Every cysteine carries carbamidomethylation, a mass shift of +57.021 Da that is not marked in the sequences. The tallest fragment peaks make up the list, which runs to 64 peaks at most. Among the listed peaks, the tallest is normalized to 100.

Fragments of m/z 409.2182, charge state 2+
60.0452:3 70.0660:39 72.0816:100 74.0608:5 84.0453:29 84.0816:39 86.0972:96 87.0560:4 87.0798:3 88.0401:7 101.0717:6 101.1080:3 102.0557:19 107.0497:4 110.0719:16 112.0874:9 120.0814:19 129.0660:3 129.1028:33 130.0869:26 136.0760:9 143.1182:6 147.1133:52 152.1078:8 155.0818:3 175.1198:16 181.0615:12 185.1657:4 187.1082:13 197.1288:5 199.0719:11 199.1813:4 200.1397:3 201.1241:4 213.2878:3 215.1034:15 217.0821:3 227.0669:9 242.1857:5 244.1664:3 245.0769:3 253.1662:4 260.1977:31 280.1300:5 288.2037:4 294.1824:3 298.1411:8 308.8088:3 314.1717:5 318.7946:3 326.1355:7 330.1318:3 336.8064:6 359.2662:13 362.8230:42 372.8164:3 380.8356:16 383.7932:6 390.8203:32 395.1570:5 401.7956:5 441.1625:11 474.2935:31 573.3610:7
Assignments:
72.0816: V immonium
84.0453: E-18 immonium
84.0816: K-17 immonium
86.0972: L/I immonium
88.0401: D immonium
101.1080: K immonium
102.0557: a1
129.1028: y1-18
130.0869: y1-17
147.1133: y1
187.1082: int(DV-28)
215.1034: int(DV)
217.0821: a2
227.0669: b2-18
242.1857: y2-18
245.0769: b2
260.1977: y2
314.1717: int(VDV)
326.1355: b3-18
330.1318: int(DVD)
359.2662: y3
441.1625: b4-18
474.2935: y4
573.3610: y5
Leading candidate: EDVDVLK (high)
Precursor mass error: -1.3 ppm; Share of listed intensity explained: 62%; Bonds covered: 5 of 6; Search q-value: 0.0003; Protein's organism: Homo sapiens

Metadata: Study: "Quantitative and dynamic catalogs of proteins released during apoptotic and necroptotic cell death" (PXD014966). The sample originates from Homo sapiens. Conditions of this sample: time: 7 h; method: label-free. Digestion of the proteins employed trypsin. Method used for fragmentation: HCD.